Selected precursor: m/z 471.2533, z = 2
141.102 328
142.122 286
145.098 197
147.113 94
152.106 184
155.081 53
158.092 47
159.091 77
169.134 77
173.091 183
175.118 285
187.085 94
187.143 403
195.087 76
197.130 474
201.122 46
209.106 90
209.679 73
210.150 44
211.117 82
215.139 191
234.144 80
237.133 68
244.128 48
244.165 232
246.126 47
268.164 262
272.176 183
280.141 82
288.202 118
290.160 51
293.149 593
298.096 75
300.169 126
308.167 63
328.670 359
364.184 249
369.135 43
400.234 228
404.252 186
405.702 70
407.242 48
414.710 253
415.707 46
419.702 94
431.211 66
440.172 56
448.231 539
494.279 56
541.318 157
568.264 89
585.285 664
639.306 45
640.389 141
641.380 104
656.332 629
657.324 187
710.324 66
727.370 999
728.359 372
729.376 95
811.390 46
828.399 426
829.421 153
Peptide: LTAAHC[+57.0215]IR
Confidence: fair
Competing matches: LTAAHC[+57.0215]LR (speculative)
Precursor neutral mass: 940.492 Da
Assignments, taking the likeliest candidate: {"727.370": "y(6)", "585.285": "y(4)", "656.332": "y(5)", "293.149": "y(4)²⁺", "448.231": "y(3)", "197.130": "b(2)-H2O", "828.399": "y(7)", "187.143": "a(2)", "328.670": "y(5)²⁺", "175.118": "y(1)", "268.164": "b(3)-H2O", "414.710": "y(7)²⁺", "364.184": "y(6)²⁺", "145.098": "TA-CO internal", "215.139": "b(2)", "173.091": "TA internal", "288.202": "y(2)", "568.264": "y(4)-NH3", "280.141": "AAH internal", "298.096": "HC[+57.0215] internal", "405.702": "y(7)-H2O²⁺", "431.211": "y(3)-NH3", "494.279": "b(5)", "440.172": "AAHC[+57.0215] internal", "155.081": "TA-H2O internal", "244.128": "TAA internal", "158.092": "y(1)-NH3", "811.390": "y(7)-NH3", "639.306": "y(5)-NH3", "369.135": "AHC[+57.0215] internal"}

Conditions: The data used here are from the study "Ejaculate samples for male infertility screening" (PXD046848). Derived from Homo sapiens. Proteolysis: trypsin. The peptides were measured on Q Exactive HF.